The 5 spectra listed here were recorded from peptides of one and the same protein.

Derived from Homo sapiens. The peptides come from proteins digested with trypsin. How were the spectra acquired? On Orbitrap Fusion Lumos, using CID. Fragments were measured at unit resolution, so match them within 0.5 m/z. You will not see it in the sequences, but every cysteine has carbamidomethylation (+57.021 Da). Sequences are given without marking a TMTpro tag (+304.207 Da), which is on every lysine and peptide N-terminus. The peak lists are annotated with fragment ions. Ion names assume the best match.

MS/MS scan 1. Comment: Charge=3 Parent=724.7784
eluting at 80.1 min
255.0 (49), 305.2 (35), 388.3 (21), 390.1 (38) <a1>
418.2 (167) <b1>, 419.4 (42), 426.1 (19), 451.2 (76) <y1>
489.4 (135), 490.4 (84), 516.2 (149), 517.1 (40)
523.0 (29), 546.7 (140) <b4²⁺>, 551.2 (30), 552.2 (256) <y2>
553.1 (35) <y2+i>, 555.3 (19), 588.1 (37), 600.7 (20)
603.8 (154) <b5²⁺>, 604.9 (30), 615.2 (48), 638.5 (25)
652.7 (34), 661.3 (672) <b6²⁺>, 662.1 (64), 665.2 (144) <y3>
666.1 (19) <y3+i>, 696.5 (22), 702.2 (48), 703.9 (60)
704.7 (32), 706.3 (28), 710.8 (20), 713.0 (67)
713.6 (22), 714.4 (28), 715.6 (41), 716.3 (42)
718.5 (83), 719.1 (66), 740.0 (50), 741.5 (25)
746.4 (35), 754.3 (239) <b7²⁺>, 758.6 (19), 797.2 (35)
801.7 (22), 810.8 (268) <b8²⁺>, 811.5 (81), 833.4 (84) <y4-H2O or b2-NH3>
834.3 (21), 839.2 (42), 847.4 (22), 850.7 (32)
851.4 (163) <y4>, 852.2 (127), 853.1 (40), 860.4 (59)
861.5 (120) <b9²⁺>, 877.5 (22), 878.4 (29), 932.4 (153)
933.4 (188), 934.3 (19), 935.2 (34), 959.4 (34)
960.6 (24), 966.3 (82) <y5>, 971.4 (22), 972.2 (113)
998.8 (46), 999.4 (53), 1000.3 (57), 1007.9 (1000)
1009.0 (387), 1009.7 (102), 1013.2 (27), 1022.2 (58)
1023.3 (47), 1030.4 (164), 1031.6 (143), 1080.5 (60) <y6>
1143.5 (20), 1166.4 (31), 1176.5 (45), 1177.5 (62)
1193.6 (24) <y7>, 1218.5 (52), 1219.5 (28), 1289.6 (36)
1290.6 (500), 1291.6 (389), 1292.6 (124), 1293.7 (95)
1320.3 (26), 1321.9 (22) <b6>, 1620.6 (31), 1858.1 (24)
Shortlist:
1) LKELNDWLTK (confidence 99%)

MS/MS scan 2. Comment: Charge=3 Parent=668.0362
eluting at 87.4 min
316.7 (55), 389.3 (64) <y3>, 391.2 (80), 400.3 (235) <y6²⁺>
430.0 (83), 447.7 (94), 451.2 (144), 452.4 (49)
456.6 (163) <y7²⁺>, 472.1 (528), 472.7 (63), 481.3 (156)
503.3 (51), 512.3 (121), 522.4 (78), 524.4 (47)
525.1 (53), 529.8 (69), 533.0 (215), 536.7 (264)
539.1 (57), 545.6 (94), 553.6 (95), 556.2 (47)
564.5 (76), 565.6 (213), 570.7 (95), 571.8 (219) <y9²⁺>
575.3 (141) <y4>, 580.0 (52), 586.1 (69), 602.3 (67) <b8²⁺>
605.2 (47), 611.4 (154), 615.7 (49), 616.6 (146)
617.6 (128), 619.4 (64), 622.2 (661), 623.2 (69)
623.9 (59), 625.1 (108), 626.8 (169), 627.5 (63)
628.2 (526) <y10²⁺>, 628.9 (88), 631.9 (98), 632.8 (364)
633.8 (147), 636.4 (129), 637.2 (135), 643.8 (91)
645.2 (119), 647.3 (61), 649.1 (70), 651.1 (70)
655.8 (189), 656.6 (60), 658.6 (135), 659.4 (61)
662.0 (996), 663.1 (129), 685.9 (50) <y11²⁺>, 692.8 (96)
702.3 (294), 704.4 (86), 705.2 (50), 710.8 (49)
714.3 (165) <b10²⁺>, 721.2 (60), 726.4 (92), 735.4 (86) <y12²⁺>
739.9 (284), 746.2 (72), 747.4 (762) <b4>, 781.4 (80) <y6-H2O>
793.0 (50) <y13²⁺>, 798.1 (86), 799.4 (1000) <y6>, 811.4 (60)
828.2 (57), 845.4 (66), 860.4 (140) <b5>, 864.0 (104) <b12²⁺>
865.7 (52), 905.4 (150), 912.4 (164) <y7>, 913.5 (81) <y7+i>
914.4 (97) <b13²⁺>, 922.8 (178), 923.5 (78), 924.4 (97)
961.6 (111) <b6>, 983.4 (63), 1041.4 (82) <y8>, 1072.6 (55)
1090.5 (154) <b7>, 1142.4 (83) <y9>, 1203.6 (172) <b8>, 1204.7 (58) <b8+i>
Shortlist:
1) LDVDITELHSWITR (confidence 99%)

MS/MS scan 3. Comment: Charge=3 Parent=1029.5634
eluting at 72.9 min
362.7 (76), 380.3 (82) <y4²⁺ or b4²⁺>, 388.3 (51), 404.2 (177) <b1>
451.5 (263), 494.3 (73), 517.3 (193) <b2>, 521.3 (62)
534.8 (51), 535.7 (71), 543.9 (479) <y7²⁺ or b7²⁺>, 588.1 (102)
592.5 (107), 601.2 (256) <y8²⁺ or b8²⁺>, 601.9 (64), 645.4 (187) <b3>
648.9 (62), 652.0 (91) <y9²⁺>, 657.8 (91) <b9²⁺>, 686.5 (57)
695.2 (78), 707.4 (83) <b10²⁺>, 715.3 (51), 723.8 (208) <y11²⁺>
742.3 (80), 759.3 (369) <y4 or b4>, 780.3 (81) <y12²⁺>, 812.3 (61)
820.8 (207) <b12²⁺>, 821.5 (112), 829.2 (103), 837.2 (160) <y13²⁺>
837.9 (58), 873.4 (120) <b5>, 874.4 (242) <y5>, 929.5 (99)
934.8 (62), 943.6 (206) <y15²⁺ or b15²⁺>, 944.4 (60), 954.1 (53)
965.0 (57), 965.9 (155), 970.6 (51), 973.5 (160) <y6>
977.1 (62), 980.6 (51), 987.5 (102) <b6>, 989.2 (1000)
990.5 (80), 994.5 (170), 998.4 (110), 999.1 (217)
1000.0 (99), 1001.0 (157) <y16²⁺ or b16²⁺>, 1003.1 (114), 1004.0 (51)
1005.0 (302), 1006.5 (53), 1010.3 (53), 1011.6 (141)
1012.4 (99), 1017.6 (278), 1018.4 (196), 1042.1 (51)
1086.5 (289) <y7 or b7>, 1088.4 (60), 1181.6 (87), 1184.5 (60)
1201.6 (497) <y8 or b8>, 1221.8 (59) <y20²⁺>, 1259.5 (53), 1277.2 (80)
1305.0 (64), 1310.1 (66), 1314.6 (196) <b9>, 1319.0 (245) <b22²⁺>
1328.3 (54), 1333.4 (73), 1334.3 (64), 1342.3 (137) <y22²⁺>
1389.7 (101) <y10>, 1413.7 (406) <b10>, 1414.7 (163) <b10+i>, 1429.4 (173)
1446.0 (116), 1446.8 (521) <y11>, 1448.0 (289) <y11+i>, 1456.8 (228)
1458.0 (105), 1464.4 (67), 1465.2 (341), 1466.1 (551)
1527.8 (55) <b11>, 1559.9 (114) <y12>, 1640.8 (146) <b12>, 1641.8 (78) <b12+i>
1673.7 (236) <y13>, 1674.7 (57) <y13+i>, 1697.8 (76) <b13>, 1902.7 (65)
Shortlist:
1) VLQNNNVDLVNIGSTDIVDGNHK (confidence 99%)

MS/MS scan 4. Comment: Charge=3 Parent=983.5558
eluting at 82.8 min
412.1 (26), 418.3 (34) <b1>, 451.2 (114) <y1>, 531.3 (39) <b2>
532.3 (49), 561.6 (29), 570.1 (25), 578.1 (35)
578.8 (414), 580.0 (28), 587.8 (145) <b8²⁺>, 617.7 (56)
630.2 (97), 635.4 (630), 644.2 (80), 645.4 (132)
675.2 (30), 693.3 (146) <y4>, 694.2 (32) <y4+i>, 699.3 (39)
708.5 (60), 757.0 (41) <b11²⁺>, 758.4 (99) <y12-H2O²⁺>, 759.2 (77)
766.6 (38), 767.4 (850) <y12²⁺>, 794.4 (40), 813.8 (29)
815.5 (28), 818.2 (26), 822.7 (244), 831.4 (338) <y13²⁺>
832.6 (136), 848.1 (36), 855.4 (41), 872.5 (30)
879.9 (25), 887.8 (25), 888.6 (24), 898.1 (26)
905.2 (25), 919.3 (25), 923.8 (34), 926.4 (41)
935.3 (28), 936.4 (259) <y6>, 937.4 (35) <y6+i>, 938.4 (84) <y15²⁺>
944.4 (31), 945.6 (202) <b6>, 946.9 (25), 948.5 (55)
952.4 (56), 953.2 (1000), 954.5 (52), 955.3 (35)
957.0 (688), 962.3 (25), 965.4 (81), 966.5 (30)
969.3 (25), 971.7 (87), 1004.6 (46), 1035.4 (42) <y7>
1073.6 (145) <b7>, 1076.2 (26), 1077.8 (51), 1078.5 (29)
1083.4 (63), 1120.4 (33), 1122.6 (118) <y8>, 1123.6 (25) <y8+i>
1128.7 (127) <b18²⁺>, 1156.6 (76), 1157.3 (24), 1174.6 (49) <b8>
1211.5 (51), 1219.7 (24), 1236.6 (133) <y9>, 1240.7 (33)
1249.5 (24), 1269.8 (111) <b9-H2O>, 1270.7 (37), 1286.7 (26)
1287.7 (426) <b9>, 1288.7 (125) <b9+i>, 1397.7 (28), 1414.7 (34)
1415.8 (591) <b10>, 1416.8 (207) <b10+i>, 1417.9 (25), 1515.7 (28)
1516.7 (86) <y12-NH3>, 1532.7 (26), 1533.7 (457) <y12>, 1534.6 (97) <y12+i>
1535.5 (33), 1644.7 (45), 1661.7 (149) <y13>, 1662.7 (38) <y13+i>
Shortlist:
1) LLVSDIQTIQPSLNSVNEGGQK (confidence 99%)

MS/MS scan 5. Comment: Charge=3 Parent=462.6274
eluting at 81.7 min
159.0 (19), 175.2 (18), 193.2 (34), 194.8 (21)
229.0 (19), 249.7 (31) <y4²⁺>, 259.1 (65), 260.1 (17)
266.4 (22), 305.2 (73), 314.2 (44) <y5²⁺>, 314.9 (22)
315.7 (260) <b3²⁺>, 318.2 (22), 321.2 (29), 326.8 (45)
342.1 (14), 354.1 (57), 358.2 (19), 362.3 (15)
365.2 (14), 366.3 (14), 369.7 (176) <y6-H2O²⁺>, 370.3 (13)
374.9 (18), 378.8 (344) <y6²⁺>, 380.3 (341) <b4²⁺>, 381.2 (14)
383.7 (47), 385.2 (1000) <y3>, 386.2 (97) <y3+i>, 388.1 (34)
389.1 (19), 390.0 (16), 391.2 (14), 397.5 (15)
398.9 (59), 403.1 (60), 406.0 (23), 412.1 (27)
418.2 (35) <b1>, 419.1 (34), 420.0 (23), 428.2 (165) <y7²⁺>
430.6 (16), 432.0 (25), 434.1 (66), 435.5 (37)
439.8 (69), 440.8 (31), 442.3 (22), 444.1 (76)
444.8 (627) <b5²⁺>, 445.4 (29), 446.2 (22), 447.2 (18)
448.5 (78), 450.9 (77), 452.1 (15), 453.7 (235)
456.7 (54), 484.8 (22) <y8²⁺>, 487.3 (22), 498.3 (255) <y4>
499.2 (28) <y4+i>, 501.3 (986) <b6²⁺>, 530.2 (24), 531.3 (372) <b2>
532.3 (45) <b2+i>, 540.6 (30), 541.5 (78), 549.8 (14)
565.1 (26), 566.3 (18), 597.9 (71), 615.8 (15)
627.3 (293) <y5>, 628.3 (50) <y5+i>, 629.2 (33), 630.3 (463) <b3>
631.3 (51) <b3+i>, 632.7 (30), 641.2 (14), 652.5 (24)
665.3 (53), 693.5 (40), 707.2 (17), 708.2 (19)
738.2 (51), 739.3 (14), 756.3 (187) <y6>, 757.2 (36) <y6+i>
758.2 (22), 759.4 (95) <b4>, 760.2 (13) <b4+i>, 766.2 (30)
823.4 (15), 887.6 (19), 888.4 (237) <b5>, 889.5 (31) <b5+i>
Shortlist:
1) LLVEELPLR (confidence 99%)

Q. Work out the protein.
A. Dystrophin (DMD, P11532).